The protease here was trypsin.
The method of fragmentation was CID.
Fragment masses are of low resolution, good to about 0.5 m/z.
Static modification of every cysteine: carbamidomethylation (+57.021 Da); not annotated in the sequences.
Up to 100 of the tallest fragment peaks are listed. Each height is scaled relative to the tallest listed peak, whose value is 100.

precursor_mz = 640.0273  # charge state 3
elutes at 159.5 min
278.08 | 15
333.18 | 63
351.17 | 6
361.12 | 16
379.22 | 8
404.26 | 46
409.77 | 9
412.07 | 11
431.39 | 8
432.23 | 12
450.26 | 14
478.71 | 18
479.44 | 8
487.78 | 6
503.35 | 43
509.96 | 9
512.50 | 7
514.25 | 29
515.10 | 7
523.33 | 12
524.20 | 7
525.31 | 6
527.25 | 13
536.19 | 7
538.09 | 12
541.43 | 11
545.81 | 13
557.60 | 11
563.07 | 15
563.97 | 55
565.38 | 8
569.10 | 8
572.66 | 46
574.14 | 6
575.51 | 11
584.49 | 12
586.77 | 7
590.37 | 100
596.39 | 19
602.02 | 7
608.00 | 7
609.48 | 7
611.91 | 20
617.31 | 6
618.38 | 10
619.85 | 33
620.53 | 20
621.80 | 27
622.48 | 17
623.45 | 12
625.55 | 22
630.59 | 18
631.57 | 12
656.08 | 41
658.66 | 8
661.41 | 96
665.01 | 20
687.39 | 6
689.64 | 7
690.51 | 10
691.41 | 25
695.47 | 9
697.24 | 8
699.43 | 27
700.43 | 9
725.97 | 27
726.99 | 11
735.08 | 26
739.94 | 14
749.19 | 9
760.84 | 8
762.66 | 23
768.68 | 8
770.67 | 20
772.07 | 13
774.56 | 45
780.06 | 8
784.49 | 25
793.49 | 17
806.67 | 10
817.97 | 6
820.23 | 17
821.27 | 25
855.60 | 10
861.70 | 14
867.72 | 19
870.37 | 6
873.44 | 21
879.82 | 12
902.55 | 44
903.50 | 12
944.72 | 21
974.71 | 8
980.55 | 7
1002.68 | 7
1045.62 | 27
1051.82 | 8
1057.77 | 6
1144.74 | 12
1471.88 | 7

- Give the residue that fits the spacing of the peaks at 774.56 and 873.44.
  The difference is 98.88, which corresponds to valine (V), residue mass 99.07.

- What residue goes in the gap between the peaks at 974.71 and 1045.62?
  Difference 70.91, in line with alanine (A) (residue mass 71.04).

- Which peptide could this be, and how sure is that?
  (carb)-AYTAQIAVLAVLASVAADK
Conf.: 85%
Competing matches: something unlisted [15%]

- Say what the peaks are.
  278.08 (b2); 333.18 (y3); 351.17 (a3); 379.22 (b3); 404.26 (y4); 432.23 (b4-H2O); 450.26 (b4); 487.78 (b9(2+)); 503.35 (y5); 523.33 (b10(2+)); 563.97 (b11-H2O(2+)); 572.66 (b11(2+)); 590.37 (y6); 620.53 (b12-H2O(2+)); 656.08 (b13-H2O(2+)); 661.41 (y7); 665.01 (b13(2+)); 691.41 (b6); 699.43 (b14-H2O(2+)); 735.08 (y15(2+)); 749.19 (b15-H2O(2+)); 770.67 (y16(2+)); 774.56 (y8); 784.49 (b16-H2O(2+)); 793.49 (b16(2+)); 820.23 (b17-H2O(2+)); 821.27 (y17(2+)); 873.44 (y9); 902.55 (y18(2+)); 944.72 (y10); 974.71 (b9); 1045.62 (b10); 1057.77 (y11); 1144.74 (b11)